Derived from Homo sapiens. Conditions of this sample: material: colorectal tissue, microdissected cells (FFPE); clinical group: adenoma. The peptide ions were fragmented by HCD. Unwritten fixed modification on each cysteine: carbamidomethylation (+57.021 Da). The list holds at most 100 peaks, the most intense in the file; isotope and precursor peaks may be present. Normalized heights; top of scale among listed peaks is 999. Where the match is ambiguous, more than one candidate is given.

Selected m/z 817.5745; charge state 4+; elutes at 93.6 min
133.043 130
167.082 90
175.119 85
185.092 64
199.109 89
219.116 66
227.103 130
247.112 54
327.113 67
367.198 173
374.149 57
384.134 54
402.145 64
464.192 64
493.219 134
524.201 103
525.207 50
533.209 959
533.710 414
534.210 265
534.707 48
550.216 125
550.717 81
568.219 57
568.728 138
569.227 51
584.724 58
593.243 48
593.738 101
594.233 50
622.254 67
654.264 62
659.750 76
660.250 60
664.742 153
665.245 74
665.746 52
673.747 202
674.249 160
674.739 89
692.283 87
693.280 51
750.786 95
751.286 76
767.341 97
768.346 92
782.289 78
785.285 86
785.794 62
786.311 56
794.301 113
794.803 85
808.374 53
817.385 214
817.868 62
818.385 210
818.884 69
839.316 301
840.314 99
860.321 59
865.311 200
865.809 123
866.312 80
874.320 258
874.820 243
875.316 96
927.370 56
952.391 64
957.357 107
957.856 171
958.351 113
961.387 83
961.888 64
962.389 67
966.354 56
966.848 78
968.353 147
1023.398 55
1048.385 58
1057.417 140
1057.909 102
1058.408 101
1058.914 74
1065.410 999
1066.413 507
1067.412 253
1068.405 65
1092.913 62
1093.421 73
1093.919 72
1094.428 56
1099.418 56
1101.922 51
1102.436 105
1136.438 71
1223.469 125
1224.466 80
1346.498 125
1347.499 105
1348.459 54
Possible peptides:
1) HSHYELCGDSCPGSCPSLSAPEGCESACR (0.99)
Modified residues: only the fixed ones; Matched intensity: 82%; Taxon: Homo sapiens; Neutral mass: 3266.269 Da; Residues the ladder does not order: H1-E5, G8-D9, P12-G13, P16-S17, S26-C28
Fragment matches:
m/z 133.043: Imm-C(cam)
m/z 167.082: PS-H2O internal
m/z 175.119: y1
m/z 185.092: PS internal
m/z 199.109: PE-CO internal
m/z 227.103: PE internal
m/z 247.112: y4^2
m/z 402.145: SCPG internal
m/z 464.192: b7^2
m/z 493.219: y4
m/z 524.201: y9-H2O^2
m/z 533.209: y9^2
m/z 533.710: y9^2 iso1
m/z 534.210: y9^2 iso2
m/z 534.707: y9^2 iso3
m/z 550.216: b9^2
m/z 550.717: b9^2 iso1
m/z 568.728: y10^2
m/z 569.227: y10^2 iso1
m/z 584.724: b10-H2O^2
m/z 593.738: b10^2
m/z 622.254: y5
m/z 654.264: b5
m/z 664.742: b11-H2O^2
m/z 665.245: b11-H2O^2 iso1
m/z 665.746: b11-H2O^2 iso2
m/z 673.747: b11^2
m/z 674.249: b11^2 iso1
m/z 750.786: b13^2
m/z 751.286: b13^2 iso1
m/z 767.341: b6
m/z 768.346: b6 iso1
m/z 782.289: y6
m/z 785.285: b14-H2O^2
m/z 785.794: b14-H2O^2 iso1
m/z 794.301: b14^2
m/z 794.803: b14^2 iso1
m/z 839.316: y7
m/z 840.314: y7 iso1
m/z 865.311: b15-H2O^2
m/z 865.809: b15-H2O^2 iso1
m/z 866.312: b15-H2O^2 iso2
m/z 874.320: b15^2
m/z 874.820: b15^2 iso1
m/z 875.316: b15^2 iso2
m/z 927.370: b7
m/z 952.391: y18-H2O^2
m/z 957.357: b17-H2O^2
m/z 957.856: b17-H2O^2 iso1
m/z 958.351: b17-H2O^2 iso2
m/z 961.387: y18^2
m/z 961.888: y18^2 iso1
m/z 962.389: y18^2 iso2
m/z 966.354: b17^2
m/z 966.848: b17^2 iso1
m/z 968.353: y8
m/z 1048.385: y9-NH3
m/z 1057.417: b19-H2O^2
m/z 1065.410: y9
m/z 1066.413: y9 iso1
m/z 1067.412: y9 iso2
m/z 1092.913: b20-H2O^2
m/z 1093.421: b20-H2O^2 iso1
m/z 1093.919: b20-H2O^2 iso2
m/z 1094.428: b20-H2O^2 iso3
m/z 1099.418: b9
m/z 1101.922: b20^2
m/z 1136.438: y10
m/z 1223.469: y11
m/z 1224.466: y11 iso1
m/z 1346.498: b11
m/z 1347.499: b11 iso1